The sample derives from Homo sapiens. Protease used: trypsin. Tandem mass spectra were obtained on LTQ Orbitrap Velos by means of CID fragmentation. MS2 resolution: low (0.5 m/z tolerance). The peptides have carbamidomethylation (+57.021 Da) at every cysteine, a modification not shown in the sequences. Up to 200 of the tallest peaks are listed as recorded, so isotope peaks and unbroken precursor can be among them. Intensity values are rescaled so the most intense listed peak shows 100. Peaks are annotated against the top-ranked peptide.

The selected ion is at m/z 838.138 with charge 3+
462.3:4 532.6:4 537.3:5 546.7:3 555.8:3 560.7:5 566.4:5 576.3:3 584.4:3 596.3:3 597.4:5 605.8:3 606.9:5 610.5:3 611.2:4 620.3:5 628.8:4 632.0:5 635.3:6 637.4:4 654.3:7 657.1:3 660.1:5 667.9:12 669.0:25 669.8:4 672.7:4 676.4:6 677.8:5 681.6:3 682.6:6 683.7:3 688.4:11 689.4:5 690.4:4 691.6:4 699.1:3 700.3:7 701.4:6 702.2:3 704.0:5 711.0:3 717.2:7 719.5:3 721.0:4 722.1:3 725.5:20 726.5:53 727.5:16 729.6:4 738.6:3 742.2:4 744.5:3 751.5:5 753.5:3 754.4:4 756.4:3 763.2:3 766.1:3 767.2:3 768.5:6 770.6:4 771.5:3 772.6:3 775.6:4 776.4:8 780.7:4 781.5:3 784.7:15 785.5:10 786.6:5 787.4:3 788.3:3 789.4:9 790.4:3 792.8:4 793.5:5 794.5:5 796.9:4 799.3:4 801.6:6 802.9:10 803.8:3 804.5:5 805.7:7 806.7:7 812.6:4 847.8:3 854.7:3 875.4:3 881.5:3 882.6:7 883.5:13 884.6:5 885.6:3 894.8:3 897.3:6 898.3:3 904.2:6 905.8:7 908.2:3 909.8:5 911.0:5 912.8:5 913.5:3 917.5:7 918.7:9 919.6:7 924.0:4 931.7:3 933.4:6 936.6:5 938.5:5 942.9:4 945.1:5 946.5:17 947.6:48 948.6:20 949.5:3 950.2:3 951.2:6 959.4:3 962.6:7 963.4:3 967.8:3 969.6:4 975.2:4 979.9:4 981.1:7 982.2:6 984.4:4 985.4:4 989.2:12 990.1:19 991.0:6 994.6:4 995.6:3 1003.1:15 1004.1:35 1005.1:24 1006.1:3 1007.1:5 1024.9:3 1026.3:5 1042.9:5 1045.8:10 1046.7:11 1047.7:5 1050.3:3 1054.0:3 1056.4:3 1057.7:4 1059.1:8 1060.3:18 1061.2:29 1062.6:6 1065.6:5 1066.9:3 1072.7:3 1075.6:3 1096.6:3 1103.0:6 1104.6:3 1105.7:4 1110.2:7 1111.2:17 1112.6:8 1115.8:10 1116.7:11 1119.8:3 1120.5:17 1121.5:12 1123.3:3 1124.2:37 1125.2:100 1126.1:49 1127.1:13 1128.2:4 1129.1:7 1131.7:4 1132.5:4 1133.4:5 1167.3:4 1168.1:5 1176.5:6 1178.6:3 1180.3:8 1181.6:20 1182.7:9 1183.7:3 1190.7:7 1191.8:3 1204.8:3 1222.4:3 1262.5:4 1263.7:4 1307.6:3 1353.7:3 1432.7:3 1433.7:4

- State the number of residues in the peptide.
  Peptide length = 23 residues.

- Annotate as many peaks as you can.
  676.4 y6 | 962.6 y10 | 462.3 b4 | 688.4 b6 | 669.0 b11²⁺ | 726.5 b12²⁺ | 883.5 b16²⁺ | 947.6 b18²⁺ | 1004.1 b19²⁺ | 1125.2 b21²⁺ | 1181.6 b22²⁺ | 789.4 a7 | 689.4 b6 13C | 963.4 y10 13C

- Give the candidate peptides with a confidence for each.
  1. IVSR(+6)PEELR(+6)EDDVGTGAGLLEIK(+4) (very high)

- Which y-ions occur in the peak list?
  y6 and y10.

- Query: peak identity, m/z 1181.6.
  The peak at m/z 1181.6 belongs to b22²⁺, i.e. the first 22 residues (IVSRPEELREDDVGTGAGLLEI), charge 2+.